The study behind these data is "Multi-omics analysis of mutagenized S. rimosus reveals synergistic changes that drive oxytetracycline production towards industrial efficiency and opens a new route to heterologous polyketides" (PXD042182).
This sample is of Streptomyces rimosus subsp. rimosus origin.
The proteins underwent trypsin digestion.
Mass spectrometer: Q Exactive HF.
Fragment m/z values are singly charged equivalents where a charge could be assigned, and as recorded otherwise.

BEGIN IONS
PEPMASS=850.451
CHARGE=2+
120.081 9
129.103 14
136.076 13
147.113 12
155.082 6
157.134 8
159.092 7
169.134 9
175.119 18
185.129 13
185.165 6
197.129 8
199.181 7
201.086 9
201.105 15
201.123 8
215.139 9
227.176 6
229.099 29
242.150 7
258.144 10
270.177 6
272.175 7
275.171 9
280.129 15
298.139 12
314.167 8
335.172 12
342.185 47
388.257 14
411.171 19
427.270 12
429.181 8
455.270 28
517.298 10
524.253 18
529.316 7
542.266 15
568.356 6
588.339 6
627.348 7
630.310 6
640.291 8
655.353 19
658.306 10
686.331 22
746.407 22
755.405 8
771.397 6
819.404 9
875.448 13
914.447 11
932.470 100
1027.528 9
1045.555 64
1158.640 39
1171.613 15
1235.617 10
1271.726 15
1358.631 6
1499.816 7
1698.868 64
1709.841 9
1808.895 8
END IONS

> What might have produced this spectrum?
  EAPMLLIGEGTAEIQK	99%

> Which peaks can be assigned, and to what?
y1-H2O+ at 129.10; y1+ at 147.11; internal LL-CO at 199.18; b2+ at 201.09; internal PM-CO at 201.11; internal LL at 227.18; internal PM at 229.10; internal IQ at 242.15; y2-NH3+ at 258.14; y2+ at 275.17; b3-H2O+ at 280.13; b3+ at 298.14; internal PML at 342.19; y3+ at 388.26; b4-H2O+ at 411.17; b4+ at 429.18; internal PMLL at 455.27; y4+ at 517.30; b5-H2O+ at 524.25; b5+ at 542.27; internal PMLLI at 568.36; y5+ at 588.34; b6+ at 655.35; y7+ at 746.41; y8+ at 875.45; y9+ at 932.47; y10+ at 1045.56; y11+ at 1158.64; y12+ at 1271.73; y14+ at 1499.82

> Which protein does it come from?
Acyl-CoA dehydrogenase (mmgC6, A0ABY3YV87), residues 372 to 387.

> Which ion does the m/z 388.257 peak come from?
m/z 388.257 is labelled y3+, which refers to the last 3 residues (IQK), charge 1+.